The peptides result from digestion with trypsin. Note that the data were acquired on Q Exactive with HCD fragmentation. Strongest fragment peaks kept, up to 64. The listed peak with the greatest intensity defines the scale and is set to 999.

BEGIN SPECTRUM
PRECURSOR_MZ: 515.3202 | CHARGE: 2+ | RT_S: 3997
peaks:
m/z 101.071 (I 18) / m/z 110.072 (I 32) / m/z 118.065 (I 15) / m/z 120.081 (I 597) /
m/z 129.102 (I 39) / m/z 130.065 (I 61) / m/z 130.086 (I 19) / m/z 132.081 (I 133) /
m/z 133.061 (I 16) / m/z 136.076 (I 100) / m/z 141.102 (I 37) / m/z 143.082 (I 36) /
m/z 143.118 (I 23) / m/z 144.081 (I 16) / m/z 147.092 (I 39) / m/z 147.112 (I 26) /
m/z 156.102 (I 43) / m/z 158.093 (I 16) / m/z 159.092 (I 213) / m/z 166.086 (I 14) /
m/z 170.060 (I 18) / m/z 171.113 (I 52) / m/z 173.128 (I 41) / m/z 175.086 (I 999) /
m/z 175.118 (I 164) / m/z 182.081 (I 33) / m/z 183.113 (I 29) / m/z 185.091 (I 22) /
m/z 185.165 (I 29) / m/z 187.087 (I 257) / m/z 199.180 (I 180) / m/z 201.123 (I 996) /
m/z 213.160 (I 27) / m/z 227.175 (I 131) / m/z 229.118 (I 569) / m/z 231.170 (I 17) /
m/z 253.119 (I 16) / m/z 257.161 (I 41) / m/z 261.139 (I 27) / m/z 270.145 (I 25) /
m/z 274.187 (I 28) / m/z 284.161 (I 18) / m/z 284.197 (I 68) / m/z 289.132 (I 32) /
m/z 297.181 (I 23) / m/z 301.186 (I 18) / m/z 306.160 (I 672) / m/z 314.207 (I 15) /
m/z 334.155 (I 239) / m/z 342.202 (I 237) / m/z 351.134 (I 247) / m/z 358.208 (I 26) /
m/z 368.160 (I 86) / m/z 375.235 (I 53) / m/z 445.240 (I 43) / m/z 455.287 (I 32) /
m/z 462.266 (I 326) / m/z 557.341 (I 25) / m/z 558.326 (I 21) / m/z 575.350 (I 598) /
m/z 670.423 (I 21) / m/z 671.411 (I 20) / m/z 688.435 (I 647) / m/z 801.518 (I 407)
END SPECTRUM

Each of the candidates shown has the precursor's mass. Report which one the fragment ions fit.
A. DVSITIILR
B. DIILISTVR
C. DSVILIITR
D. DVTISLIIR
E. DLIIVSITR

Choice B (DIILISTVR).

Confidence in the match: 99%
Ion assignments: 175.118 = y1; 274.187 = y2; 375.235 = y3; 462.266 = y4; 575.350 = y5; 688.435 = y6; 801.518 = y7; 229.118 = b2; 342.202 = b3; 455.287 = b4; 158.093 = y1-NH3; 257.161 = y2-NH3; 358.208 = y3-NH3; 445.240 = y4-NH3; 557.341 = y5-H2O; 558.326 = y5-NH3; 670.423 = y6-H2O; 671.411 = y6-NH3; 201.123 = a2; 314.207 = a3; 199.180 = internal II-CO; 227.175 = internal II